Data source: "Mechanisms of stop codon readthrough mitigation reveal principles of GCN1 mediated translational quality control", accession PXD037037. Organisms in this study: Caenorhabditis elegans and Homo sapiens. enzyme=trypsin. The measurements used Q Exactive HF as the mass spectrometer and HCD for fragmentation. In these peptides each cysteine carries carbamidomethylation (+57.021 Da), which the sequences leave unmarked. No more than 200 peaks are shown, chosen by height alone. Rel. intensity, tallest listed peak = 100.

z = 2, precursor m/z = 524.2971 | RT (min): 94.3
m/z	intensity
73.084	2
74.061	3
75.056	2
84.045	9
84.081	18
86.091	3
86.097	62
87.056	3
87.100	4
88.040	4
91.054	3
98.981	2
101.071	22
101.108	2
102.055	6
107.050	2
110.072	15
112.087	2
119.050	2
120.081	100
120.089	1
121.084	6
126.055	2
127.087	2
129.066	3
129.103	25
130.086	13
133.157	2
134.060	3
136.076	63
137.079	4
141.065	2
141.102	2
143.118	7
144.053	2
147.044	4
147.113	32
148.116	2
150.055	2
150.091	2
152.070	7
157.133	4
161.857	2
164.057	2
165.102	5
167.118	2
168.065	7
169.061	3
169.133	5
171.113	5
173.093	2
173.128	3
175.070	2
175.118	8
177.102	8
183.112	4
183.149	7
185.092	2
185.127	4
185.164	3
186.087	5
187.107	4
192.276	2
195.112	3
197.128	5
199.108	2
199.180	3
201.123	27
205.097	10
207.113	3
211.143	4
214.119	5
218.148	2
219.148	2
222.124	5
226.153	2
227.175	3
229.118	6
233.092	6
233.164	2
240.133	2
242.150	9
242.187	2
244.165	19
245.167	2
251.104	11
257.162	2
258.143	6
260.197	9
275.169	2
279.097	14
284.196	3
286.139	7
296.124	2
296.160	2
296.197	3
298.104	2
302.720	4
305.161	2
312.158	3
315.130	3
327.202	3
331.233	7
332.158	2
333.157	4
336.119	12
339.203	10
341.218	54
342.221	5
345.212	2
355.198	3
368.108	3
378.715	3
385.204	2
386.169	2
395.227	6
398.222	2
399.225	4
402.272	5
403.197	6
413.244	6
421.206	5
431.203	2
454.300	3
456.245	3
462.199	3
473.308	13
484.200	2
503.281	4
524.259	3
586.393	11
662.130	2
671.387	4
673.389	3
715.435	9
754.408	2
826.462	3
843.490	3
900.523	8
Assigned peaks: 147.113 is y1; 260.197 is y2; 331.233 is y3; 402.272 is y4; 473.308 is y5; 586.393 is y6; 715.435 is y7; 843.490 is y8; 900.523 is y9; 205.097 is b2; 333.157 is b3; 462.199 is b4; 129.103 is y1-H2O; 130.086 is y1-NH3; 242.187 is y2-H2O; 826.462 is y8-NH3; 413.244 is y8-H2O^2; 177.102 is a2; 305.161 is a3; 214.119 is int AAA; 315.130 is int GQE; 327.202 is int IAAA; 84.045 is Imm-E-H2O; 84.081 is Imm-K-NH3; 86.097 is Imm-L/I; 101.071 is Imm-Q; 101.108 is Imm-K; 102.055 is Imm-E; 120.081 is Imm-F; 87.100 is Imm-L/I isotope; 121.084 is Imm-F isotope; 148.116 is y1 isotope
Possible peptides: {"FGQEIAAALK": "99%"}
Precursor error: +3.4 ppm | Bonds covered: 9 of 9 | Protein match: Carboxypeptidase (CELE_Y16B4A.2, K8ESM2) | Protein positions: 408-417